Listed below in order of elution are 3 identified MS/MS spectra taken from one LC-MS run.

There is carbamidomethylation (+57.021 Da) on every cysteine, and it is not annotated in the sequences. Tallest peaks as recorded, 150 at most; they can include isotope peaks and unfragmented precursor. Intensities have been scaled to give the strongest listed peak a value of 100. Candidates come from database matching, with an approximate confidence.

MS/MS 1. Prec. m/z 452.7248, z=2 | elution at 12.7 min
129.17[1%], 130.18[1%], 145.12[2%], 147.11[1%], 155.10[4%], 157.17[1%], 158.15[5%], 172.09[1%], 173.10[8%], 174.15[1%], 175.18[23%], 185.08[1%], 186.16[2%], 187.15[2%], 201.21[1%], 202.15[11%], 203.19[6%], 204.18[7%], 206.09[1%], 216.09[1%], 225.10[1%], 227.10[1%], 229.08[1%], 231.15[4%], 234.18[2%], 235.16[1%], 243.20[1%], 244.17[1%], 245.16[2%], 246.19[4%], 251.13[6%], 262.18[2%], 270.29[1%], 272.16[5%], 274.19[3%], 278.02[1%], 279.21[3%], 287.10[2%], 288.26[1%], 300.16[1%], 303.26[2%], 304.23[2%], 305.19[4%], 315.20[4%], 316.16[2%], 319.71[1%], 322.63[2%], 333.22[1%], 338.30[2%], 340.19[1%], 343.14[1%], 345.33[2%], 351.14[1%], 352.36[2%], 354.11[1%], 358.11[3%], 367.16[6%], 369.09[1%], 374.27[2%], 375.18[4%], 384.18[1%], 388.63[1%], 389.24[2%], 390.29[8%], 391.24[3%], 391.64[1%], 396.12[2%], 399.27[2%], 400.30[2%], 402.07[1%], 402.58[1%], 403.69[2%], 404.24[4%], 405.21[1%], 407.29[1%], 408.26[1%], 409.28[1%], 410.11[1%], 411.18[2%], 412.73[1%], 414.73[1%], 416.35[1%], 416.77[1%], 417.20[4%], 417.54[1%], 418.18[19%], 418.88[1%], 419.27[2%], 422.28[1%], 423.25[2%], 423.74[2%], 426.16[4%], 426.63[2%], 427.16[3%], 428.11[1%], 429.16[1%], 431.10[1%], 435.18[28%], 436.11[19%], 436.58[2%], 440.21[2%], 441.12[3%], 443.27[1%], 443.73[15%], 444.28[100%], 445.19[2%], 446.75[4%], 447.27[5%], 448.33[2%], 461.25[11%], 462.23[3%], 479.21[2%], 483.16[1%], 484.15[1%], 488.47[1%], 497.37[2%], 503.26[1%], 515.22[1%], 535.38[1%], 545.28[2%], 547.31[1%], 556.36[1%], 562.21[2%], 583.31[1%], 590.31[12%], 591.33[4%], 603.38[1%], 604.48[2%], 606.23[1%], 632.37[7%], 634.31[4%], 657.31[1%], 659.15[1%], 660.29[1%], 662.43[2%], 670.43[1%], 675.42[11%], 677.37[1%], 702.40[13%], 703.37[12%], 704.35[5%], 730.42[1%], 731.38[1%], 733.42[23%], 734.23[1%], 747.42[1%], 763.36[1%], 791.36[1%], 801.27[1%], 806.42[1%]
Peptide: SNLESQAR, 0.99
Order not shown by the fragments: S1-N2
Assignments:
y1-NH3	158.15
y1	175.18
b2	202.15
y2	246.19
b3	315.20
y3	374.27
b4-H2O	426.16
parent-H2O++	443.73
y4	461.25
y4 M+1	462.23
y5	590.31
y5 M+1	591.33
a7	702.40
y6	703.37
y6 M+1	704.35

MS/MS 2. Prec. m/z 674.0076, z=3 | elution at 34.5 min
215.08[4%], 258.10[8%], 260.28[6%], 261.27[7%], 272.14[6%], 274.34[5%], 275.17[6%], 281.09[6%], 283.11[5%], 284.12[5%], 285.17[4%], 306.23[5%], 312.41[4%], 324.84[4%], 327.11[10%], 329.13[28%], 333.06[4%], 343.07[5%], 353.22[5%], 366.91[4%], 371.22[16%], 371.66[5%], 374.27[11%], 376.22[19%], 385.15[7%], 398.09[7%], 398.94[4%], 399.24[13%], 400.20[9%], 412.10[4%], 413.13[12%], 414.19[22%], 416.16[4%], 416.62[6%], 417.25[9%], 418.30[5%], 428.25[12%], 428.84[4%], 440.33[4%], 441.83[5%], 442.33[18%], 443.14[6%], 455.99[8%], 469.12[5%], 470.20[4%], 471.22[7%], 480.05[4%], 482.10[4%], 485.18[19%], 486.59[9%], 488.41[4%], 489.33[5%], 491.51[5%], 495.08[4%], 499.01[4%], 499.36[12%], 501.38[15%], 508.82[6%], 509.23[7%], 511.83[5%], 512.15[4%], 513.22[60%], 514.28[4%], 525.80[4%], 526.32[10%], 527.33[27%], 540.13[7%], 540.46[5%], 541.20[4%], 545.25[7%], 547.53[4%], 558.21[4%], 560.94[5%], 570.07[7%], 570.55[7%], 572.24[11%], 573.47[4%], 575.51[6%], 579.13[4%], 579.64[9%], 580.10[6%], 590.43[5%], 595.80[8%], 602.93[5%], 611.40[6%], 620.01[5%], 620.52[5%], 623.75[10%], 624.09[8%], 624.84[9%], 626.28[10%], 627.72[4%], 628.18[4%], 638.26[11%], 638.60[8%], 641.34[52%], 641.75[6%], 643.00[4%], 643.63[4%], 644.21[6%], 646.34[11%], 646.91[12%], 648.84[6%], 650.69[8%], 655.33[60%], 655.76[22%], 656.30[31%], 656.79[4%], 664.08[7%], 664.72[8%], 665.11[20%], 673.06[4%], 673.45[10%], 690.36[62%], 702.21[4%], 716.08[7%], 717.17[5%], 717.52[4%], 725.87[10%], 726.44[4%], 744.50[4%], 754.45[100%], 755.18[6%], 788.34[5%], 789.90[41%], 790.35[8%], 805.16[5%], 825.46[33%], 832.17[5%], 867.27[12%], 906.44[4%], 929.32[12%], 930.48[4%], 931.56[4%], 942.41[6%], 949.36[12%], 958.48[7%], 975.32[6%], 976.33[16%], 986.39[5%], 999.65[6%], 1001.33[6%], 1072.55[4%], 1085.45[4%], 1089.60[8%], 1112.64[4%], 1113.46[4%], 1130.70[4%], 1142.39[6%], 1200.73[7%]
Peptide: AAEVAAGAPSRPPVNEQNGGK, 0.99
Order not shown by the fragments: A1-E3, R11-P12, P13-V14, N15-N18, G19-K21
Assignments:
y3	261.27
b3	272.14
b4-H2O	353.22
b4	371.22
y11+++	399.24
b10++	413.13
y12+++	428.25
b5	442.33
b5 M+1	443.14
b6	513.22
b6 M+1	514.28
b14++	638.26
b8	641.34
y13++	690.36
y14++	725.87
y15++	754.45
y16++	789.90
b10 or y17++	825.46
y9	942.41

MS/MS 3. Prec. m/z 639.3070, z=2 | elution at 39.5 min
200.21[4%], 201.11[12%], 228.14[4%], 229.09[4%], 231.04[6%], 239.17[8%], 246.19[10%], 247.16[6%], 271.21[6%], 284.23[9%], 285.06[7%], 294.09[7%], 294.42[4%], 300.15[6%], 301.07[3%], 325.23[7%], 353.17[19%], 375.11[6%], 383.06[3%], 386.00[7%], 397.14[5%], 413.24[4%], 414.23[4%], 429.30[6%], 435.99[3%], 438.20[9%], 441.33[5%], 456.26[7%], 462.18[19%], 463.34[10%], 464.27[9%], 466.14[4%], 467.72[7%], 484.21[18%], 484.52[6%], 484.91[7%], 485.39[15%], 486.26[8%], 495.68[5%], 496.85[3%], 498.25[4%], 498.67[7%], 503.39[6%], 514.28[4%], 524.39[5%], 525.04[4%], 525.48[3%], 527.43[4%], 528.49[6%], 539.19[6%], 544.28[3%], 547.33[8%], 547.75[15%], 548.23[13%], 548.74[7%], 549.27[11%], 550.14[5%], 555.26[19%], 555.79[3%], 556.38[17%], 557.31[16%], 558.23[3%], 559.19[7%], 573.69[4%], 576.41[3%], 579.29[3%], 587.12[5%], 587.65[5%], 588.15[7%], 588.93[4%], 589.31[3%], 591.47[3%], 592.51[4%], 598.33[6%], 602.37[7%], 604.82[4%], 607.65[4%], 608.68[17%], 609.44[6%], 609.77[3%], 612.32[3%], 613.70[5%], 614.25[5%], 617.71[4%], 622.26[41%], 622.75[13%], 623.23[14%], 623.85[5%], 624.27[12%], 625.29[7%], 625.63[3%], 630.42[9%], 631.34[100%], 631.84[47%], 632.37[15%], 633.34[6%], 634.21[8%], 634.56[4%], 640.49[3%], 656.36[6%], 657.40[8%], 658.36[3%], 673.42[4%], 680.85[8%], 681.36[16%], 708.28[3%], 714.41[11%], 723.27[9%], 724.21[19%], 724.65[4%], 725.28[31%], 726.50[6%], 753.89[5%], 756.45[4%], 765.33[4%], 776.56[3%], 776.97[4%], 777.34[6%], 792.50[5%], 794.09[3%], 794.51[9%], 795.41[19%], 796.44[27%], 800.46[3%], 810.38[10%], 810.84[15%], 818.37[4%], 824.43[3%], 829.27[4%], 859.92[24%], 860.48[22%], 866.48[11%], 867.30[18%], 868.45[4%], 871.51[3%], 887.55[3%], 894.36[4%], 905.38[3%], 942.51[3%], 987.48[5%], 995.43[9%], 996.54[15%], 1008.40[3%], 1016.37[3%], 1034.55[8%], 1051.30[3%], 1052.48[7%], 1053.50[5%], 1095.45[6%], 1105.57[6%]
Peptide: ALVEAATCSEAR, 0.90
Order not shown by the fragments: A1-V3, A11-R12
Assignments:
y2-H2O	228.14
y2	246.19
b3	284.23
y3	375.11
b4	413.24
a5	456.26
y4	462.18
b5	484.21
b6	555.26
y5	622.26
parent-H2O++	630.42
b7	656.36
y6	723.27

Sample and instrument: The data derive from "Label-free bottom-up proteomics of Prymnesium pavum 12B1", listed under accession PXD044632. Sample species: Prymnesium parvum. The sample: strain: 12B1; material: lyophilized cell pellet; extract: tryptic peptides (urea/SDS lysate). Digest: trypsin. Precursors were fragmented using CID; instrument: Orbitrap Fusion. Fragment m/z values are accurate only to about 0.5.